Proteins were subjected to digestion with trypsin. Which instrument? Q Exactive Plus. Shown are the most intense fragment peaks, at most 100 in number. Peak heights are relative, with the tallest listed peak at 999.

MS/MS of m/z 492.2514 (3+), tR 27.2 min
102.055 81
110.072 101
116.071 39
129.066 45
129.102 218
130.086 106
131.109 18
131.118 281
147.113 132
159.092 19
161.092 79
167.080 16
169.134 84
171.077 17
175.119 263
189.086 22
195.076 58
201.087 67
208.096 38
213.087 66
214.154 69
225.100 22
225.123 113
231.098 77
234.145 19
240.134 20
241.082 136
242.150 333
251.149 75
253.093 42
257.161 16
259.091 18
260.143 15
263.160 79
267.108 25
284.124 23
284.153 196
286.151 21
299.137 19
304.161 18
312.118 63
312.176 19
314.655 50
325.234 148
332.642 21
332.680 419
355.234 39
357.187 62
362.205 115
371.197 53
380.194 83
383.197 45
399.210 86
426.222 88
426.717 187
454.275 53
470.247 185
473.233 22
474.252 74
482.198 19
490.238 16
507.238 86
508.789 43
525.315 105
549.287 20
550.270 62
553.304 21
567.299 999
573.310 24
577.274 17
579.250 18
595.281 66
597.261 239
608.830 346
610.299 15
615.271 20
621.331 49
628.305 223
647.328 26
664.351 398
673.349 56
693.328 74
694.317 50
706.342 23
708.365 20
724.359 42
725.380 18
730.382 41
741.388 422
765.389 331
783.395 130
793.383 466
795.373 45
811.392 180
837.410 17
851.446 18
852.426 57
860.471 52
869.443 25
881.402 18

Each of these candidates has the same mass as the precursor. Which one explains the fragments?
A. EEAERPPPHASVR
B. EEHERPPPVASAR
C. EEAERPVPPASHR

Chosen: C (EEAERPVPPASHR). Match counts for b and y ions: 8 for A, 4 for B and 16 for C.

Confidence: 99%
Annotation:
* 102.055 = a1
* 110.072 = immonium H
* 175.119 = y1
* 201.087 = EA internal
* 231.098 = a2
* 241.082 = b2-H2O
* 259.091 = b2
* 284.153 = y5++
* 286.151 = ER internal
* 299.137 = b5-H2O++
* 312.118 = b3-H2O
* 312.176 = y2
* 332.680 = y6++
* 357.187 = AER internal
* 399.210 = y3
* 470.247 = y4
* 490.238 = PPASH internal
* 508.789 = y9++
* 549.287 = y5-H2O
* 550.270 = y5-NH3
* 567.299 = y5
* 573.310 = y10++
* 597.261 = b5-H2O
* 608.830 = y11++
* 615.271 = b5
* 647.328 = y6-NH3
* 664.351 = y6
* 673.349 = y12++
* 694.317 = b6-H2O
* 783.395 = a7
* 793.383 = b7-H2O
* 811.392 = b7
* 860.471 = y8
Probably co-isolated: LQLHESQK, 2+, precursor 491.77. Ions: y1 147.113, b2 242.150, b3 355.234, y3 362.205, b5 621.331, y5 628.305, b6 708.365, y6 741.388, y7 869.443